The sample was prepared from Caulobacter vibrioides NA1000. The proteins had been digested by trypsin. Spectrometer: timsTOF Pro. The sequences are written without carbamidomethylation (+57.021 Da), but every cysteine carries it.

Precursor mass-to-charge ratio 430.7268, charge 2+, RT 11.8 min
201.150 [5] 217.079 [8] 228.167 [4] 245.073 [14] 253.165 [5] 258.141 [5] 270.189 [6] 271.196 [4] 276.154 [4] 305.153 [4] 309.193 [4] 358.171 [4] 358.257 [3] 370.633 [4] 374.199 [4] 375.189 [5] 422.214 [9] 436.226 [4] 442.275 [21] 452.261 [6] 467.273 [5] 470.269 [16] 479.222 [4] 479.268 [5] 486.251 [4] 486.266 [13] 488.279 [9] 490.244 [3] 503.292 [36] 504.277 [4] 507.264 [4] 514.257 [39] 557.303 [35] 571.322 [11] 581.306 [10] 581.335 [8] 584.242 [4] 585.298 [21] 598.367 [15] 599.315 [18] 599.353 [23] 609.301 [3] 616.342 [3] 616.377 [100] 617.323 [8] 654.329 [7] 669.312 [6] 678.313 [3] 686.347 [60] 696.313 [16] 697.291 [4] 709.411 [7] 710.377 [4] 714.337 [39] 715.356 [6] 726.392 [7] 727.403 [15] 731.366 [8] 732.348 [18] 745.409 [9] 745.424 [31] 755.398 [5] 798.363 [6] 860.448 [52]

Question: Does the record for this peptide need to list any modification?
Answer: None to report.

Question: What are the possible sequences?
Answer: DELRAEK - 99%

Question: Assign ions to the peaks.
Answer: {"217.079": "a2", "245.073": "b2", "258.141": "y2-H2O", "270.189": "int(LR)", "276.154": "y2", "422.214": "prec-NH3 2+", "470.269": "int(ELRA)", "486.266": "y4-NH3", "503.292": "y4", "514.257": "b4", "557.303": "a5", "585.298": "b5", "598.367": "y5-H2O", "599.353": "y5-NH3", "616.377": "y5", "686.347": "a6", "714.337": "b6", "727.403": "y6-H2O", "745.424": "y6", "860.448": "prec"}